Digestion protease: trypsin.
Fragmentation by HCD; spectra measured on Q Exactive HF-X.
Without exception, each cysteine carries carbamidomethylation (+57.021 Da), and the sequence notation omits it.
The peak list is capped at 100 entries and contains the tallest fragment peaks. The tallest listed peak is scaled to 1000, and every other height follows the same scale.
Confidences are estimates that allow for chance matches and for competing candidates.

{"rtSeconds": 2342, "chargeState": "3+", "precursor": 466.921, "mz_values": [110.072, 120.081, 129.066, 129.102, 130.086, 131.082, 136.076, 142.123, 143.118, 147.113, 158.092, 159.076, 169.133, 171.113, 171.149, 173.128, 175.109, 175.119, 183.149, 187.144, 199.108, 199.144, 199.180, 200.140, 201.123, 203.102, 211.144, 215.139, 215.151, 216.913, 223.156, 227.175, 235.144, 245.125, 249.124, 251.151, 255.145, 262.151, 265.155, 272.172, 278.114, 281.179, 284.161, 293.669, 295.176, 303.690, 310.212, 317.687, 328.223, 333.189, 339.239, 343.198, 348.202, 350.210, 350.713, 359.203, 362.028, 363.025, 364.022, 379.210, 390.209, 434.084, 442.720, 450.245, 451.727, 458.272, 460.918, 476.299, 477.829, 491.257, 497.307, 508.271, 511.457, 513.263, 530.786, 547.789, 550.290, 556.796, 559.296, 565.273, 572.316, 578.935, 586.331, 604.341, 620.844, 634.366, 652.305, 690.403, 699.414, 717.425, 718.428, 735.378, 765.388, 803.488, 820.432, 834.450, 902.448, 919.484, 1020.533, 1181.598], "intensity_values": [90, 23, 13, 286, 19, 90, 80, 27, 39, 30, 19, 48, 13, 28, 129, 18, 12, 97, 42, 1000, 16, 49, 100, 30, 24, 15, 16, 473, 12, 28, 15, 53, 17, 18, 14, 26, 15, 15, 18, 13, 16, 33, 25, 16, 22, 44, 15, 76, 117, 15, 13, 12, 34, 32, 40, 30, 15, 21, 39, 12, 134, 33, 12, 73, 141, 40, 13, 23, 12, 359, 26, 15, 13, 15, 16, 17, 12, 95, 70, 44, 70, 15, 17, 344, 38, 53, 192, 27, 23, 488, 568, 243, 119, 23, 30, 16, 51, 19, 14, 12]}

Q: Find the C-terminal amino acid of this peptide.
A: Residue: arginine (R).

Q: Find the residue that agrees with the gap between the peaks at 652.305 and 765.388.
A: The residue mass of leucine or isoleucine (L/I) is 113.084, which matches the gap of 113.083.

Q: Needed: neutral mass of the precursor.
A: Evaluating 3 × (m/z − 1.00728) gives 1397.741 Da.

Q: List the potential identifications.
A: SAKPIHLSDFQR (confidence 0.99)

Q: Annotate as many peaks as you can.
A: 175.119 (y1), 450.245 (y3), 565.273 (y4), 652.305 (y5), 765.388 (y6), 902.448 (y7), 451.727 (y7^2), 508.271 (y8^2), 556.796 (y9^2), 620.844 (y10^2), 159.076 (b2), 497.307 (b5), 634.366 (b6), 317.687 (b6^2), 158.092 (y1-NH3), 442.720 (y7-H2O^2), 547.789 (y9-H2O^2), 131.082 (a2), 460.918 (prec-H2O^3), 110.072 (imm H), 120.081 (imm F)
Probably mixed in: TIILTGASR, charge 2, m/z 466.28; its peaks: 215.139 (b2), 262.151 (y2), 328.223 (b3), 333.189 (y3), 390.209 (y4), 491.257 (y5), 604.341 (y6), 717.425 (y7)